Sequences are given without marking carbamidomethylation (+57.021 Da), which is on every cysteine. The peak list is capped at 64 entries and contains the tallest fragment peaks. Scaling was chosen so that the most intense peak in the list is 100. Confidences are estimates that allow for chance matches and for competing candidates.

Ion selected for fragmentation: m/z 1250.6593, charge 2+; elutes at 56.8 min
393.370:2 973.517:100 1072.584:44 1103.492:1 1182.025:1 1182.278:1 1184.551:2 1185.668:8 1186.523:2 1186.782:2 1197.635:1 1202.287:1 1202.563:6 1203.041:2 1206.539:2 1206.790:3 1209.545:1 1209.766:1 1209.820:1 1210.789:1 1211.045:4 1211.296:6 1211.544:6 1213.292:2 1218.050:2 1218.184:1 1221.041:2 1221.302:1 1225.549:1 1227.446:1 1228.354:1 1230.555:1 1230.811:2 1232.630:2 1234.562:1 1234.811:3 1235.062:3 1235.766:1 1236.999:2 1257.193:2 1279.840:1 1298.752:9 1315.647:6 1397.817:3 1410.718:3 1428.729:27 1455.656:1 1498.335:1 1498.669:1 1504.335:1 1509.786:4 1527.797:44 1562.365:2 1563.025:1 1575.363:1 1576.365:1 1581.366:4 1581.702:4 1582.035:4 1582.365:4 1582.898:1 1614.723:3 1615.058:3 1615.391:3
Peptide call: VFDGELQEGQVLIVPQNFAVAAR - 90%
Monoisotopic mass: 2499.3122 Da
Precursor error: -3.2 ppm
Matched intensity: 71%
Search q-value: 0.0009
Ion assignments:
y9	973.52
y10	1072.58
b10	1103.49
b11-H2O	1184.55
y11	1185.67
b11	1202.56
y12	1298.75
b12	1315.65
y13	1397.82
b13-H2O	1410.72
b13	1428.73
b14-H2O	1509.79
b14	1527.80
y15	1582.90

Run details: The digest was prepared with trypsin. MS instrument: LTQ Orbitrap | fragmentation: CID.